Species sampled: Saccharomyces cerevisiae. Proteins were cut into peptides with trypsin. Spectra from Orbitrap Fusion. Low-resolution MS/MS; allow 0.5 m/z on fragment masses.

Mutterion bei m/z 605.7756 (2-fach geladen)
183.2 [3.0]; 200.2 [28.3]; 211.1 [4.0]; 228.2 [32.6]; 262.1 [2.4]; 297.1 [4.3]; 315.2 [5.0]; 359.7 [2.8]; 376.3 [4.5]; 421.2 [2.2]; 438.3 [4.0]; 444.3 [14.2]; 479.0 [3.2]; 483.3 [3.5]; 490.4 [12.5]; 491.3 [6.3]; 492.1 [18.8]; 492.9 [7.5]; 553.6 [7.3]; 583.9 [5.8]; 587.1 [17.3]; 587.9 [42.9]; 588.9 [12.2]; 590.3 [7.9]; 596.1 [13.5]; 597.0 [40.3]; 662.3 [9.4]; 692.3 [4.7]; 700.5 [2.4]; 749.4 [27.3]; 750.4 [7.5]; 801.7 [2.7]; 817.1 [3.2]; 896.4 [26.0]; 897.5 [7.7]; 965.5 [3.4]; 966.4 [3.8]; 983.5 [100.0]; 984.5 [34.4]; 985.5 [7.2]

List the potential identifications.
NISFSD[Carbamidomethyl]NNSR
P(correct): 90%

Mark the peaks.
ion	m/z
a2	200.2
b2-NH3	211.1
b2	228.2
y2	262.1
b3-H2O	297.1
b3	315.2
y3	376.3
b4-H2O	444.3
y4	490.4
y8^2+	492.1
prec-H2O^2+	597.0
y5	662.3
y6	749.4
y6 isotope	750.4
y7	896.4
y7 isotope	897.5
y8-H2O	965.5
y8-NH3	966.4
y8	983.5
y8 isotope	984.5

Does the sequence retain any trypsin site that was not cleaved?
Missed cleavages: none.

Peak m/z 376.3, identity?
The signal at m/z 376.3 corresponds to y3, namely the last 3 residues (NSR), charge 1+.